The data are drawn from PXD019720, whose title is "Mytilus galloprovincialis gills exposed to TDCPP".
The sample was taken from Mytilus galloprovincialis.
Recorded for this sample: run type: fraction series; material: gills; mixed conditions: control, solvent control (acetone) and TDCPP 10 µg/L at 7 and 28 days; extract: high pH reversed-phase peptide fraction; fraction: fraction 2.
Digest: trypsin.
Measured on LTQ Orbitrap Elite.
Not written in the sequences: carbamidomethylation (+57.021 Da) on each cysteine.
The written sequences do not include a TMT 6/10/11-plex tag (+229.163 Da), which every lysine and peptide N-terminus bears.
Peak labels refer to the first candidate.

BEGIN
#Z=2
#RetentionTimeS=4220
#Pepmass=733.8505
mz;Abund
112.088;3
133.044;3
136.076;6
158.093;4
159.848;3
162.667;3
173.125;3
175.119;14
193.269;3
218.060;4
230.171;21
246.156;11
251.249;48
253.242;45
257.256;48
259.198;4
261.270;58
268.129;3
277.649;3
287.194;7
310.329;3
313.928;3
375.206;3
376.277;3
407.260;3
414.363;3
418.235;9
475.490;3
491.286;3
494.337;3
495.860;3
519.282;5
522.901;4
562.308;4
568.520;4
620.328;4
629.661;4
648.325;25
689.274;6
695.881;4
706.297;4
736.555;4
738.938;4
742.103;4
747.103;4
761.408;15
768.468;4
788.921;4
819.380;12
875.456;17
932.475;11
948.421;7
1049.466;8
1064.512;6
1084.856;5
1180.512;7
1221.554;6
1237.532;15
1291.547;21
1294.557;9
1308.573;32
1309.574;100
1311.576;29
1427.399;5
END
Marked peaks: 175.119: y1; 246.156: y2; 706.297: y6; 819.380: y7; 948.421: y8; 1049.466: y9; 1180.512: y10; 287.194: b1; 418.235: b2; 519.282: b3; 648.325: b4; 761.408: b5; 875.456: b6; 932.475: b7; 1221.554: b9; 158.093: y1-NH3; 689.274: y6-NH3; 259.198: a1; 491.286: a3; 620.328: a4; 112.088: Imm-R-NH3; 133.044: Imm-C(cam); 230.171: cleaved tag
Putative peptide: GMTELNGCEAR (99%)
Elemental formula: C55[13C]4H100N17[15N]O21S2 | Calculated monoisotopic mass: 1465.6856 Da | Precursor mass error: +0.6 ppm | Cleavages seen: 9 of 10 | Protein match: E1 ubiquitin-activating enzyme (MGAL_10B049942, A0A8B6GA17) | Residues: 245-255